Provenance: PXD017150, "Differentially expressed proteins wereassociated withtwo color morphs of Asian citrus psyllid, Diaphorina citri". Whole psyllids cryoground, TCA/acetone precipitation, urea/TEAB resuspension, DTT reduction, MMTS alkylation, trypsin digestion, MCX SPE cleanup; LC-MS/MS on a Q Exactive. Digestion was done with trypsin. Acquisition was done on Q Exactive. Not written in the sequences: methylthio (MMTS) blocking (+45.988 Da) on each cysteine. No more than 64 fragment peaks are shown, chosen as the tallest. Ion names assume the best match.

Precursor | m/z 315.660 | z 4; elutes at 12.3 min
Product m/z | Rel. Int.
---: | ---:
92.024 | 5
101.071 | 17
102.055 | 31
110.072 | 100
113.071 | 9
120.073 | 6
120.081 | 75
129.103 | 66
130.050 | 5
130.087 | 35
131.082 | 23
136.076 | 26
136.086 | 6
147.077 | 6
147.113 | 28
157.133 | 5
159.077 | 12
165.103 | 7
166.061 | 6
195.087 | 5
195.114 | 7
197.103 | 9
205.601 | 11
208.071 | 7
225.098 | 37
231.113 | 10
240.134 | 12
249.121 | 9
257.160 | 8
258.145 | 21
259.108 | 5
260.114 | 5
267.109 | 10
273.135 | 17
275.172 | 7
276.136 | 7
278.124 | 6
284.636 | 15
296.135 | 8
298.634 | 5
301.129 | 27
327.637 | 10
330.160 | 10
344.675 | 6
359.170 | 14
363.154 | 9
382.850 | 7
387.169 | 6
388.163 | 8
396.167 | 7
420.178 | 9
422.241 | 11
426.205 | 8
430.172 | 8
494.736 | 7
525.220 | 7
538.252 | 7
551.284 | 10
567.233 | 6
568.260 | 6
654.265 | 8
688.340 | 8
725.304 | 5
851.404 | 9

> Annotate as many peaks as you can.
  147.11 y1
  275.17 y2
  422.24 y3
  551.28 y4
  688.34 y5
  344.68 y5++
  851.40 y6
  426.21 y6++
  494.74 y7++
  330.16 y7+++
  538.25 y8++
  359.17 y8+++
  382.85 y9+++
  129.10 y1-H2O
  130.09 y1-NH3
  257.16 y2-H2O
  258.15 y2-NH3
  157.13 a2
  131.08 int(AS-CO)
  159.08 int(AS)
  197.10 int(SH-CO)
  225.10 int(SH)
  267.11 int(HE)
  273.14 int(HY-CO)
  276.14 int(FQ)
  278.12 int(ASH-H2O)
  296.14 int(ASH)
  301.13 int(HY)
  388.16 int(SHY)
  430.17 int(YHE)
  525.22 int(SHYH)
  567.23 int(HYHE)
  101.07 immonium Q
  102.06 immonium E
  110.07 immonium H
  120.08 immonium F
  136.08 immonium Y

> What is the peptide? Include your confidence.
1. IASHYHEFQK, 99%

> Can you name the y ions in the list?
y1, y2, y3, y4, y5, y6, y7, y8 and y9.

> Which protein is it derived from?
Eukaryotic translation initiation factor 2 subunit 3-like (LOC103513438, A0A3Q0J645), residues 240 to 249.

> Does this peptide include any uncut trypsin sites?
Zero.